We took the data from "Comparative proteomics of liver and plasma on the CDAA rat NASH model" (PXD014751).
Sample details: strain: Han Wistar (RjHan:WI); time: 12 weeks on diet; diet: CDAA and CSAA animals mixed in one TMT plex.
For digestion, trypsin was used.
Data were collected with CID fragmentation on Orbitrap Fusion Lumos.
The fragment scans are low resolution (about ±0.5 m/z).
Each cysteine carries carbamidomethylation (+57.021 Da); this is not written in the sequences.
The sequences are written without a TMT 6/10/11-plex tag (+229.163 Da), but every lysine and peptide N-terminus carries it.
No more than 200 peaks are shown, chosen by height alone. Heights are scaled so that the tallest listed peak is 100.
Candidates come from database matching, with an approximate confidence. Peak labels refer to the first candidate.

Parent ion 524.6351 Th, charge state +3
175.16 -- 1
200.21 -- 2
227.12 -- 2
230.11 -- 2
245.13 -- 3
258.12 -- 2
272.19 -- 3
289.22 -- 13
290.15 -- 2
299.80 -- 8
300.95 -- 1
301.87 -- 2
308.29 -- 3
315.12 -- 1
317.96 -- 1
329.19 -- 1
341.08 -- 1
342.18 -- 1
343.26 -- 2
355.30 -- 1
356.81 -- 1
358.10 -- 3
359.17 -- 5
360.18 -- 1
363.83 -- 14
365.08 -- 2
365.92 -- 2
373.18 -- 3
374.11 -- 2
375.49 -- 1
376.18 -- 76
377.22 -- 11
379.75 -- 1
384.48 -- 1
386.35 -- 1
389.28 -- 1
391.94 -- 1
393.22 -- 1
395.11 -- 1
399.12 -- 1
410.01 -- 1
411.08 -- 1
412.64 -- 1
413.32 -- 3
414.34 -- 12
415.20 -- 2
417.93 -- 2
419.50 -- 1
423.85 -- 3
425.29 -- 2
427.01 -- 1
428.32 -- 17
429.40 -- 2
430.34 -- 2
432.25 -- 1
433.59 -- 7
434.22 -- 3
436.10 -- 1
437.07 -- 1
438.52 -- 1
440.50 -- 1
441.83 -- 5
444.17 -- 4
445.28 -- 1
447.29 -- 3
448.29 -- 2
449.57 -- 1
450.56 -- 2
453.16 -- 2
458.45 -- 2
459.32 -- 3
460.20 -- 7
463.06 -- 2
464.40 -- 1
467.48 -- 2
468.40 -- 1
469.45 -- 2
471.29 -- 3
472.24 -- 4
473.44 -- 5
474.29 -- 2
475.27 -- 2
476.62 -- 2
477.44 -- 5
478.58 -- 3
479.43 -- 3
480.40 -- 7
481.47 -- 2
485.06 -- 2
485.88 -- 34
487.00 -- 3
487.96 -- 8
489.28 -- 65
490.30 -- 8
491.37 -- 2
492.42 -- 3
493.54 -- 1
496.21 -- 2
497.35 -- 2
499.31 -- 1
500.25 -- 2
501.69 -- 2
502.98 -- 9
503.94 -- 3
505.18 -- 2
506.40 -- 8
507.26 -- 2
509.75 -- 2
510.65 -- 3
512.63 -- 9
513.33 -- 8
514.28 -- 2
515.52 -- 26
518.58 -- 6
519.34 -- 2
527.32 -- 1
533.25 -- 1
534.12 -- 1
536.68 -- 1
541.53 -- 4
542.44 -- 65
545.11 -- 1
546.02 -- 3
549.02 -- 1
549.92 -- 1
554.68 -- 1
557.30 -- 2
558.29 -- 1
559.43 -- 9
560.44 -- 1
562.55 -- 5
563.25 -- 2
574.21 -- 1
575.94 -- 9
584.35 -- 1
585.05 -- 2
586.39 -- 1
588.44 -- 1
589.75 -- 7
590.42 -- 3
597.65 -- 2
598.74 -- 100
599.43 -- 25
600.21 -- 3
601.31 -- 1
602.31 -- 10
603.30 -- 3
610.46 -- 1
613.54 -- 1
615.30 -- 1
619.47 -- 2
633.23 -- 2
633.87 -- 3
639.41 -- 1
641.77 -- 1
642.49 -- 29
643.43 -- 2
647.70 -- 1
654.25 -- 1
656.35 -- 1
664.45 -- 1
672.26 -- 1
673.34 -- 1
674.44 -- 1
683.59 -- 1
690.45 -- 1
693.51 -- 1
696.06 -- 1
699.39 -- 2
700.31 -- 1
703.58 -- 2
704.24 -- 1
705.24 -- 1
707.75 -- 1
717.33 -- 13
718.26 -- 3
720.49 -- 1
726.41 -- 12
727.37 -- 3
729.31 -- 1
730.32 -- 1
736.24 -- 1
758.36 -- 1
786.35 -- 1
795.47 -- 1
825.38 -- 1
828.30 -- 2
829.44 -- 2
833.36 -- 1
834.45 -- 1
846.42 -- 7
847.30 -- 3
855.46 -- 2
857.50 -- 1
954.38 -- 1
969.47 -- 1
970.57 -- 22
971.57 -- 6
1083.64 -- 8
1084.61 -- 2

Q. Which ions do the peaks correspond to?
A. y2 +NR at 289.22, y3 +S at 376.18, y4 +I at 489.28, y5 +L at 602.31, y6 +D at 717.33, y7 +E at 846.42, y7²⁺ at 423.85, y8²⁺ +Q at 487.96, b2 +LA at 414.34, b4²⁺ +LA at 299.80, b5 +Q at 726.41, b5²⁺ at 363.83, b6 +E at 855.46, b6²⁺ at 428.32, b7 +D at 970.57, b7²⁺ at 485.88, b8 +L at 1083.64, b8²⁺ at 542.44, b9²⁺ +I at 598.74, b10²⁺ +S at 642.49, y4-H2O at 471.29, y3 iso1 at 377.22, b2 iso1 at 415.20, y4 iso1 at 490.30, y5 iso1 at 603.30, y6 iso1 at 718.26, b5 iso1 at 727.37, y7 iso1 at 847.30, b7 iso1 at 971.57, b8 iso1 at 1084.61

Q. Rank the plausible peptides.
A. LALAQEDLISNR (firm)

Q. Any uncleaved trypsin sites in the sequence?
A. It has none.